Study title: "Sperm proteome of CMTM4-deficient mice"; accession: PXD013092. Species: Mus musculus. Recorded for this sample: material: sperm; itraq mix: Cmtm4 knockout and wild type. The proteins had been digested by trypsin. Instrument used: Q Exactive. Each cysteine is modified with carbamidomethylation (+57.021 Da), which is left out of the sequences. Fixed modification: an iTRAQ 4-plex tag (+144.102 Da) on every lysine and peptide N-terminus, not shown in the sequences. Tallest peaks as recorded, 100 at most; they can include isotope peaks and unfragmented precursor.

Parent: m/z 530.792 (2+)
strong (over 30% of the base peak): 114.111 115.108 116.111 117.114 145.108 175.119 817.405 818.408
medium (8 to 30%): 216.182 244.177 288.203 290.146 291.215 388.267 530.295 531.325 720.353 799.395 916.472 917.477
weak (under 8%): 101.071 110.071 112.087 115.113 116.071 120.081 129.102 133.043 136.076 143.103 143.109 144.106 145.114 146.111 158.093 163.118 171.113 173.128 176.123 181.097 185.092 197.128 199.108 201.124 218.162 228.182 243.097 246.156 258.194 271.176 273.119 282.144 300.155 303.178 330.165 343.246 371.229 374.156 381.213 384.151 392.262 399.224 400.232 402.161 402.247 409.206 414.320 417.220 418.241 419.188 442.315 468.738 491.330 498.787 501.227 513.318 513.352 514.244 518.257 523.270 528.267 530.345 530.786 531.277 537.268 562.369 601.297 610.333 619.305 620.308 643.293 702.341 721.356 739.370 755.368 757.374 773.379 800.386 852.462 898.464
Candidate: VPTTVEDR - 99%
Chemical formula: C42[13C]3H77N12[15N]O16
Monoisotopic mass: 1059.5682 Da
Explained intensity: 72%
Bonds covered: 7 of 7
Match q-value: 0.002
Order taken from the database: none
Identified fragments:
817.405 → y7
117.114 → reporter ion
175.119 → y1
145.108 → whole tag
116.111 → reporter ion
115.108 → reporter ion
114.111 → reporter ion
818.408 → y7 isotope
216.182 → a1
290.146 → y2
244.177 → b1
720.353 → y6
799.395 → y7-H2O
800.386 → y7-NH3
282.144 → int(PTT-H2O)
619.305 → y5
158.093 → y1-NH3
300.155 → int(PTT)
171.113 → int(PT-CO)
518.257 → y4
199.108 → int(PT)
399.224 → int(PTTV)
273.119 → y2-NH3
721.356 → y6 isotope
201.124 → int(TV)
419.188 → y3
528.267 → int(PTTVE)
173.128 → int(TV-CO)
176.123 → y1 isotope
112.087 → immonium R-NH3
643.293 → int(PTTVED)
181.097 → int(PT-H2O)
501.227 → y4-NH3
402.161 → y3-NH3
620.308 → y5 isotope
601.297 → y5-H2O
115.113 → reporter ion
146.111 → whole tag isotope
702.341 → y6-H2O
330.165 → int(TVE)
409.206 → y7++